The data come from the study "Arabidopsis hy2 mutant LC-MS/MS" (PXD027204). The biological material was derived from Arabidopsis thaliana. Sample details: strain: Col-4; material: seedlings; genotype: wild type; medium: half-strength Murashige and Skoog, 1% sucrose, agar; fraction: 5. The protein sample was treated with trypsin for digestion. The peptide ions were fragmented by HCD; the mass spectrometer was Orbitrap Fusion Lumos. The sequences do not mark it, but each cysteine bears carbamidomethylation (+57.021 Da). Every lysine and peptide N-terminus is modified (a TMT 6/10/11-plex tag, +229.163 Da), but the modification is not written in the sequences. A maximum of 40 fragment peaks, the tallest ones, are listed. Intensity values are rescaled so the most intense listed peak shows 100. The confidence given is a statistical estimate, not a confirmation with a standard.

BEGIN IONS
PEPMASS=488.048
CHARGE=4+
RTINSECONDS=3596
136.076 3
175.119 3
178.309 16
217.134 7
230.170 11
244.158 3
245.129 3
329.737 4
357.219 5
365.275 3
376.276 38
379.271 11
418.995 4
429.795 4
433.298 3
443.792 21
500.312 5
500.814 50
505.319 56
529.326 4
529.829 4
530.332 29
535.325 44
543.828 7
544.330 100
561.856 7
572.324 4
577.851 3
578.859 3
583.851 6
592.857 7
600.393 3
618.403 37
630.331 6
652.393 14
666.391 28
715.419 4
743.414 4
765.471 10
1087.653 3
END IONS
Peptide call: KAVENSPFLEK
Match confidence: 99%
Mods: only the fixed ones
Molecular formula: C81[13C]12H152N17[15N]3O24
Intensity explained: 77%
Bonds covered: 9 of 10
Precursor neutral mass: 1948.163 Da
Order not shown by the fragments: K1-A2
Assignments: 376.28 y1 | 505.32 y2 | 618.40 y3 | 765.47 y4 | 329.74 b2(2+) | 379.27 b3(2+) | 443.79 b4(2+) | 500.81 b5(2+) | 1087.65 b6 | 544.33 b6(2+) | 592.86 b7(2+) | 666.39 b8(2+) | 244.16 y2-H2O(2+) | 600.39 y3-H2O | 535.33 b6-H2O(2+) | 583.85 b7-H2O(2+) | 217.13 internal-PF-CO | 245.13 internal-PF | 230.17 whole tag